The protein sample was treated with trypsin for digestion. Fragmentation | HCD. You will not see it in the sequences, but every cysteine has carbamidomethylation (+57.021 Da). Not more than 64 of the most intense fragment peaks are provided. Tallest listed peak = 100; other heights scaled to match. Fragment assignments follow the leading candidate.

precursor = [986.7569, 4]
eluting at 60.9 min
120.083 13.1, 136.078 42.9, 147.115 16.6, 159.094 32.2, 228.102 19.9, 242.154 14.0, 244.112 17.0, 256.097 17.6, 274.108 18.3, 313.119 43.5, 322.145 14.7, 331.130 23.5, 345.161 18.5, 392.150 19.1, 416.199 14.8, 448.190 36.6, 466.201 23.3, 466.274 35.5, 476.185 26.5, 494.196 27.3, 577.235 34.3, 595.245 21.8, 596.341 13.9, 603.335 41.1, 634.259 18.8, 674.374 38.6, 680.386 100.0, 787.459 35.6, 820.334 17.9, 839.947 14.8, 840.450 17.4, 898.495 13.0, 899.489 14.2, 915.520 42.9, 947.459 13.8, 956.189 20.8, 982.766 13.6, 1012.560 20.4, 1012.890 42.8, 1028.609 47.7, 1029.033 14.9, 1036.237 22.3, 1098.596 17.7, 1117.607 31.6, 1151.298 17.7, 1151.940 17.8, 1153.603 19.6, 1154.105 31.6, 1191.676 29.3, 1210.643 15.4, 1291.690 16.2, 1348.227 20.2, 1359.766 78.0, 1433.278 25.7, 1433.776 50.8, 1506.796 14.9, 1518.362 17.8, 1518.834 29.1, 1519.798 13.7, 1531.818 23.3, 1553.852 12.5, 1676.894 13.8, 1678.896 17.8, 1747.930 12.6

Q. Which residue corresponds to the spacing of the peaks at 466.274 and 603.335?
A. Taking the difference yields 137.061, in agreement with histidine (H), residue mass 137.059.

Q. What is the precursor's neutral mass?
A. 3942.998 Da [(m/z − 1.00728) × 4].

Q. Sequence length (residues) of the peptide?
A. It has 36 residues.

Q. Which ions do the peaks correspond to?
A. 147.115 y1 +K, 466.274 y4 +GYV, 603.335 y5 +H, 674.374 y6 +A, 787.459 y7 +L, 915.520 y8 +Q, 1028.609 y9 +L, 1191.676 y10 +Y, 596.341 y10 2+, 1359.766 y12 +PA, 680.386 y12 2+, 1531.818 y14 +GD, 1678.896 y15 +F, 839.947 y15 2+, 1153.603 y20 2+, 1291.690 y22 2+ +YL, 1348.227 y23 2+ +L, 1433.278 y25 2+ +AV, 1012.560 y27 3+ +GI, 1553.852 y28 2+ +A, 1036.237 y28 3+, 274.108 b3 +DGT, 331.130 b4 +G, 494.196 b5 +Y, 595.245 b6 +T, 898.495 y8-NH3, 256.097 b3-H2O, 313.119 b4-H2O, 476.185 b5-H2O, 577.235 b6-H2O, 634.259 b7-H2O, 820.334 b8-H2O, 466.201 a5, 242.154 internal-LQ, 244.112 internal-GW, 322.145 internal-TGY, 345.161 internal-TGW, 416.199 internal-TGWA, 120.083 immonium F, 136.078 immonium Y, 159.094 immonium W, 840.450 y15 2+ isotope, 1012.890 y27 3+ isotope, 1154.105 y20 2+ isotope, 1433.776 y25 2+ isotope

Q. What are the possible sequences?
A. DGTGYTGWAGIAVLYLHLYDVFGDPAYLQLAHGYVK 99%